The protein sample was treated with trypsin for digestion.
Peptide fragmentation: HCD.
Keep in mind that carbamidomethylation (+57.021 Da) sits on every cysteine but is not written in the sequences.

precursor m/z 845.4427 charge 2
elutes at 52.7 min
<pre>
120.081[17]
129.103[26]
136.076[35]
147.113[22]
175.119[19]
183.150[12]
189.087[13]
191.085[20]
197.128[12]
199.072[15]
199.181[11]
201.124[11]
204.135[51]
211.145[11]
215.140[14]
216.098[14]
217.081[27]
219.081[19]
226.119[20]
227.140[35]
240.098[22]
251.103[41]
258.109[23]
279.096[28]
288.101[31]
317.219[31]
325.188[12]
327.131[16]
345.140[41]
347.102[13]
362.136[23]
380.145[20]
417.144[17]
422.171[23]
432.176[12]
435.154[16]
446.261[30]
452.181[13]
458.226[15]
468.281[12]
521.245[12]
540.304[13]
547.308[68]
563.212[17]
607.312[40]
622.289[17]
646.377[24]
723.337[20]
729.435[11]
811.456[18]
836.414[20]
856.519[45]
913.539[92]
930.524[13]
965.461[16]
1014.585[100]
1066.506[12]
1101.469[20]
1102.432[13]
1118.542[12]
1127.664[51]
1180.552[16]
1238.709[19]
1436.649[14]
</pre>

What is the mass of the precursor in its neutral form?
1688.871 Da, obtained as 2 × (m/z − 1.00728).

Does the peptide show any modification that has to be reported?
None to report.

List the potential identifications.
MSSEQLTGPLVTEIGK (prob. 99%)

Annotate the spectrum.
129.103,y1-H2O
147.113,y1
183.150,int(PL-CO)
189.087,int(SE-CO)
191.085,a2
197.128,int(LT-H2O)
199.072,int(SE-H2O)
201.124,int(VT)
204.135,y2
211.145,int(PL)
215.140,int(LT)
217.081,int(SE)
219.081,b2
240.098,int(EQ-H2O)
258.109,int(EQ)
288.101,b3-H2O
317.219,y3
327.131,int(SEQ-H2O)
345.140,int(SEQ)
417.144,b4-H2O
432.176,int(SSEQ)
435.154,b4
446.261,y4
458.226,int(SEQL)
540.304,int(PLVTE)
547.308,y5
563.212,b5
646.377,y6
856.519,y8
913.539,y9
1014.585,y10
1127.664,y11
1238.709,y12-NH3